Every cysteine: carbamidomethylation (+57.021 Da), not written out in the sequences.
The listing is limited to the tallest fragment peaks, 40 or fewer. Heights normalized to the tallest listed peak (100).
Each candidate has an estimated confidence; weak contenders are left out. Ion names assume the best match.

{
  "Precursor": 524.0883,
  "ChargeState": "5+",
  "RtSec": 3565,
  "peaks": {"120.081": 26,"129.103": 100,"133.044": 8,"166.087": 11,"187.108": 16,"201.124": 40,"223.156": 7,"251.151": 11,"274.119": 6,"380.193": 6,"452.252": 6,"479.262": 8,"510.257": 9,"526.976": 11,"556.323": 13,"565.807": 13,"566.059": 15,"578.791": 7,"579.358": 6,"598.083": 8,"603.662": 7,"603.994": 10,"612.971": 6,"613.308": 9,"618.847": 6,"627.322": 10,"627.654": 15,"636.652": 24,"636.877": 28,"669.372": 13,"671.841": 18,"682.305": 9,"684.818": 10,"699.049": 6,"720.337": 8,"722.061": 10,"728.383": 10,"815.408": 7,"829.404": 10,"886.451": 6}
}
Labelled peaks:
m/z 120.081: imm F
m/z 166.087: y1
m/z 201.124: a2
m/z 251.151: y6^3
m/z 452.252: internal KPPE
m/z 510.257: y4
m/z 526.976: y13^3
m/z 603.662: y15^3
m/z 603.994: y15^3 iso1
m/z 618.847: y10^2
m/z 669.372: y11^2
m/z 682.305: internal PPEKN[Deamidated]D
First choice: DLKPPEKN[Deamidated]DLKTDKIEIKSEKF, 70%; alternatively DLKPPEKNDLKTDKIEIKSEKF as its M+1 isotope, 5%
Either deamidation, or the instrument picked a heavier isotope.

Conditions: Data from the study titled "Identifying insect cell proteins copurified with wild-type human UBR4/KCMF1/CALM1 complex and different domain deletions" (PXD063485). Taxon: Trichoplusia ni. The sample: strain: High Five cells; material: purified recombinant human UBR4/KCMF1/CALM1 complex with copurified insect proteins; extract: HisTrap affinity and size-exclusion purification. The proteins were cleaved with Asp-N. Measured on Orbitrap Exploris 480 (HCD).